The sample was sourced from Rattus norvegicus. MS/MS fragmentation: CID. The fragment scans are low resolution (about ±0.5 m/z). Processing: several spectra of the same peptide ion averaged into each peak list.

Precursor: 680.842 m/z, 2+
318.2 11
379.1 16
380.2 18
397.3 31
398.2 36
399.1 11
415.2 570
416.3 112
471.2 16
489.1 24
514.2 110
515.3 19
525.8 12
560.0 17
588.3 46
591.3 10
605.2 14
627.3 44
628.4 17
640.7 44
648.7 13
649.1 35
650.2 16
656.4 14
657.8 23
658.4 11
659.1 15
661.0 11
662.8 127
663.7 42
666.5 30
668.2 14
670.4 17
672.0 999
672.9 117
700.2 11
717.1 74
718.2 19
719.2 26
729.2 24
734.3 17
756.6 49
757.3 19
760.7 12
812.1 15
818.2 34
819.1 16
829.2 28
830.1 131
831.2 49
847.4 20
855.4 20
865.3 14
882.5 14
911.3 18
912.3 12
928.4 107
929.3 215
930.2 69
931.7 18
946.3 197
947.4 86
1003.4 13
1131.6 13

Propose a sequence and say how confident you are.
QTEM[Oxidation]VELVPNGK 0.99

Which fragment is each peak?
- 415.2: y4
- 514.2: y5
- 627.3: y6
- 847.4: b7
- 946.3: b8
- 397.3: y4-H2O
- 398.2: y4-NH3
- 489.1: b4-NH3
- 588.3: b5-NH3
- 717.1: b6-NH3
- 829.2: b7-H2O
- 928.4: b8-H2O
- 929.3: b8-NH3
- 672.0: precursor-H2O++
- 399.1: y4-NH3 13C
- 416.3: y4 13C
- 515.3: y5 13C
- 628.4: y6 13C
- 718.2: b6-NH3 13C
- 930.2: b8-NH3 13C
- 947.4: b8 13C

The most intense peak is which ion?
m/z 672.0 is labelled precursor-H2O++, which refers to the whole peptide after loss of water.

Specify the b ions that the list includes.
b7 and b8.

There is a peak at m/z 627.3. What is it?
Peak m/z 627.3 -> y6: the last 6 residues (LVPNGK), charge 1+.

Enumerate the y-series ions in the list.
y4, y5 and y6.